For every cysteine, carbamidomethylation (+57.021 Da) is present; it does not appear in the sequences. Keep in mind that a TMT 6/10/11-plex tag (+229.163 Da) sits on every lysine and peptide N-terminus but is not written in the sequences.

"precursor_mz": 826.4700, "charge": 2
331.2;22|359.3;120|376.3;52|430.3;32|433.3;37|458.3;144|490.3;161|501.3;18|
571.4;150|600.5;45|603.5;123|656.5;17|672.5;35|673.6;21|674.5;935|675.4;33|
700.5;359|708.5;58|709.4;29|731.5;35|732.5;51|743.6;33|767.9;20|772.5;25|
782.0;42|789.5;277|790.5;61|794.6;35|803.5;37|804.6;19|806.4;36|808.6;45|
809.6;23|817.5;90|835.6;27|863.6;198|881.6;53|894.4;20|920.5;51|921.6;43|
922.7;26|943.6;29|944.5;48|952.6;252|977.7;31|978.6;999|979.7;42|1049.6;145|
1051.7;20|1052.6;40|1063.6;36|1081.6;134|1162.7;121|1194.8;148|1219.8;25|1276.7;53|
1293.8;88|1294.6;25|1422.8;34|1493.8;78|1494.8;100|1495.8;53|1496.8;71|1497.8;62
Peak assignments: 376.3 y(1), 433.3 y(2), 490.3 y(3), 603.5 y(4), 674.5 y(5), 789.5 y(6), 952.6 y(7), 1081.6 y(8), 1194.8 y(9), 1293.8 y(10), 359.3 b(1), 458.3 b(2), 571.4 b(3), 700.5 b(4), 863.6 b(5), 978.6 b(6), 1049.6 b(7), 1162.7 b(8), 1219.8 b(9), 656.5 y(5)-H2O, 772.5 y(6)-NH3, 1063.6 y(8)-H2O, 331.2 a(1), 430.3 a(2), 672.5 a(4), 835.6 a(5), 817.5 parent-H2O++, 675.4 y(5) M+1, 790.5 y(6) M+1, 979.7 b(6) M+1, 1294.6 y(10) M+1
Proposed sequence: EVLEYN(deam)AIGGK, 99%
Precursor error: +1.2 ppm
Cleavages seen: 10 of 10
Observed mass: 1650.925 Da

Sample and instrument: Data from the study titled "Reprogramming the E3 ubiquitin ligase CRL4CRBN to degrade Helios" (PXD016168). Source organism: Homo sapiens. The sample: run type: fraction series; strain: Jurkat; material: cells; health: T-cell acute lymphoblastic leukemia cell line; time: 4 hours; tmt channels: vehicle (DMSO) x3, ALV1 1 µM, ALV2 1 µM; fraction: 15. Digestion of the proteins employed trypsin. The measurements used Orbitrap Fusion Lumos as the mass spectrometer and CID for fragmentation. Fragment tolerance: 0.5 m/z.